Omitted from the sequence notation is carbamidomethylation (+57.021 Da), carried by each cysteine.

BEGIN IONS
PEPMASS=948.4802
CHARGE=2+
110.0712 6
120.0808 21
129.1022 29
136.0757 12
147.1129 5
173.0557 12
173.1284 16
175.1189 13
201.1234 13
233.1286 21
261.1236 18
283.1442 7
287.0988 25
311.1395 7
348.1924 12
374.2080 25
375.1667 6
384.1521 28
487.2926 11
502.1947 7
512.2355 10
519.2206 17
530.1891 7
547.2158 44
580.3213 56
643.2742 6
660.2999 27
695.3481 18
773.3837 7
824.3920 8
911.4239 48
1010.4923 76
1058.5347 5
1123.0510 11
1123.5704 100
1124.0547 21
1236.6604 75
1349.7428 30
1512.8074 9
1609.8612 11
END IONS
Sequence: (+42.01)-EN(+0.98)PYLLIVSEN(+0.98)GYGKR
Confidence in the match: strong
Modifications: acetylation on the N-terminus, deamidation on N2 and deamidation on N11
Elemental formula: C85H130N20O29
Precursor error: +7.7 ppm
Share of listed intensity explained: 62%
Backbone bonds with an ion: 11 of 15
Precursor neutral mass: 1894.946 Da
Ion assignments: y10 1123.5704, y9 1010.4923, y11 1236.6604, y5 580.3213, y8 911.4239, y12 1349.7428, internal PYL 374.2080, internal PY-CO 233.1286, internal PY 261.1236, y6 695.3481, y1 175.1189, internal N(+0.98)G 173.0557, imm(Y) 136.0757, internal PYLL 487.2926, y14 1609.8612, y13 1512.8074, y7 824.3920

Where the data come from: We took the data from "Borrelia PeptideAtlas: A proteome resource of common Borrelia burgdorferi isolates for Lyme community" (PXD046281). The sample material stems from Borreliella burgdorferi. Conditions of this sample: run type: fraction series; strain: B31-5A4; extract: total proteome, high pH reversed-phase fractionation; fraction: fraction 5.